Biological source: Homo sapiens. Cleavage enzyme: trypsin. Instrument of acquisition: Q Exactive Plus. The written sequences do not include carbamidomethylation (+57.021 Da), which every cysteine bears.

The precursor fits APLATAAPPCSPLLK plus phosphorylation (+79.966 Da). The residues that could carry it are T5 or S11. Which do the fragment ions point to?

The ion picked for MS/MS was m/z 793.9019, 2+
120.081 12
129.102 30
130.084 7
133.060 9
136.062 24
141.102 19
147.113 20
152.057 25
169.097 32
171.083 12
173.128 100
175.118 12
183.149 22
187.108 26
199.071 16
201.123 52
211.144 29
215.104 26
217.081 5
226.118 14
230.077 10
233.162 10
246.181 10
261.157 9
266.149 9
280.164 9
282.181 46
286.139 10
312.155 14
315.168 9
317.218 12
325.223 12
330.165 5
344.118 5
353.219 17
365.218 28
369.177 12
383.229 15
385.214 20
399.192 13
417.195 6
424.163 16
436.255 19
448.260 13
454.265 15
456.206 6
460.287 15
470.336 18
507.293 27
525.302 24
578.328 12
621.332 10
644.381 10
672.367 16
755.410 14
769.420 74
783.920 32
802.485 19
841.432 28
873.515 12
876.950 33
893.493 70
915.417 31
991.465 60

The modification is assigned to S11: APLATAAPPCS(+79.97)PLLK. The evidence from b5 at 454.265, b6 at 525.302 and y8 at 991.465 fits S11 and not T5.

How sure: 99%
Ions assigned:
  129.102 y1-H2O
  130.084 y1-NH3
  141.102 a2
  147.113 y1
  169.097 b2
  266.149 internal APP
  282.181 b3
  315.168 internal ATAA
  325.223 a4
  353.219 b4
  383.229 internal PLAT
  436.255 b5-H2O
  454.265 b5
  470.336 y4
  507.293 b6-H2O
  525.302 b6
  578.328 b7-H2O
  893.493 y8-H3PO4
  991.465 y8